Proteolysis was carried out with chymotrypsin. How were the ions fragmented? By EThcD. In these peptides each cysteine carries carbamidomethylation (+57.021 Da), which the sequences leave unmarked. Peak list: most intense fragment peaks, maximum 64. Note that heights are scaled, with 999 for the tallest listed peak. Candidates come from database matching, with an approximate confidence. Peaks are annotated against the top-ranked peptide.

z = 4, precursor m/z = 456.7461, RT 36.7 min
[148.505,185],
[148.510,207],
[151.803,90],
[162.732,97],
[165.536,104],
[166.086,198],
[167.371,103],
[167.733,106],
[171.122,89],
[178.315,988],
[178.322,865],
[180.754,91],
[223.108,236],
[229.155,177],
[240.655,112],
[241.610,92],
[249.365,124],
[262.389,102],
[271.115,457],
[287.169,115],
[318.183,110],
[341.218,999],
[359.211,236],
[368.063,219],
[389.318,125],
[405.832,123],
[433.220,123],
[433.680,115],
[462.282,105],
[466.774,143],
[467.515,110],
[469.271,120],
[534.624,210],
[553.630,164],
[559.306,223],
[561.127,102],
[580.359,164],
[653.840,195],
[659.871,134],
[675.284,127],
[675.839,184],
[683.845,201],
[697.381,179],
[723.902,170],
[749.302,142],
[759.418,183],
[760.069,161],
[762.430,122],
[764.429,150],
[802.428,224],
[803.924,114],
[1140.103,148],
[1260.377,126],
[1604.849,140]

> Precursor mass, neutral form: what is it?
The neutral mass is 1822.955 Da, from (m/z − 1.00728) × 4.

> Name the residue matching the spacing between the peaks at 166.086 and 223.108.
A gap of 57.022 fits glycine (G), residue mass 57.021.

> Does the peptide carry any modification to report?
Nope.

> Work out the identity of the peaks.
166.086 → y1
223.108 → y2
359.211 → c6++
433.220 → c4
466.774 → c8++
534.624 → b14+++
553.630 → b15+++
559.306 → c15+++
659.871 → c11++
723.902 → c12++
759.418 → c13++
802.428 → z14++
1604.849 → z14+H

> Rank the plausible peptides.
#1 FGNPRKSKLICQATGF [near certain, 99%]

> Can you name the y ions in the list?
y1 and y2.

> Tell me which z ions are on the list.
z14.